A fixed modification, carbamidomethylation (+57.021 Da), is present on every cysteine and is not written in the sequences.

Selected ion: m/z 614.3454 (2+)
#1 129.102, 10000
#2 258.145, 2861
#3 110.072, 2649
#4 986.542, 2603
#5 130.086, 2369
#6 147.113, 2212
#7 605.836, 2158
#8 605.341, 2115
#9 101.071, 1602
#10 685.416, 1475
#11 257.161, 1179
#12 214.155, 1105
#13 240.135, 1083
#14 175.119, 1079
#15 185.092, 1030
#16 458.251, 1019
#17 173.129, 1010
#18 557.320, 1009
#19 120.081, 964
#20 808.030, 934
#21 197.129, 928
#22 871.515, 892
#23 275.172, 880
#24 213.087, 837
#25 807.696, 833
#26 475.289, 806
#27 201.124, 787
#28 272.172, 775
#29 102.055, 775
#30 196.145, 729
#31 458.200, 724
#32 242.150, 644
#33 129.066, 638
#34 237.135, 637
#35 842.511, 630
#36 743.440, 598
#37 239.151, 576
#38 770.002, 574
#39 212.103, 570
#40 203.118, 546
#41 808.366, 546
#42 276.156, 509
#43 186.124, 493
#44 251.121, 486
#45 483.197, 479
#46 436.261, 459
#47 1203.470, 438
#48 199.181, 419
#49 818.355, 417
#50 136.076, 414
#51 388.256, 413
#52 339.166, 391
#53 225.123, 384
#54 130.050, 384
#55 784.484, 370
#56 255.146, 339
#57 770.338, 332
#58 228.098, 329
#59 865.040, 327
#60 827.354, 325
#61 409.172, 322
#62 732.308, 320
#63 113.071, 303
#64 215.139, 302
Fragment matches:
- 175.119: y1+ +R
- 272.172: y2+ +P
- 458.251: y3+ +W
- 557.320: y4+ +V
- 685.416: y5+ +K
- 784.484: y6+ +V
- 871.515: y7+ +S
- 436.261: y7++
- 986.542: y8+ +D
- 242.150: b2+ +QI
- 255.146: y2-NH3+
- 225.123: b2-NH3+
- 339.166: b3-H2O+
- 101.071: a1+
- 214.155: a2+
- 605.341: precursor-H2O++
- 605.836: precursor-NH3++
Shortlist: {"QIDSVKVWPR": "99%"}
Formula: C56H90N16O15
Monoisotopic mass: 1226.6772 Da
Backbone bonds with an ion: 8 of 9
From protein: Alpha-2-HS-glycoprotein (AHSG, P12763)
Taxon: Bos taurus
Neutral mass: 1226.676 Da
Residues whose order the peaks leave open: Q1-I2

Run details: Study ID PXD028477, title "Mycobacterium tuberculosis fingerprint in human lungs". The study covers Homo sapiens and Mycobacterium tuberculosis H37Rv. Digestion: trypsin. MS/MS acquired on Q Exactive HF-X.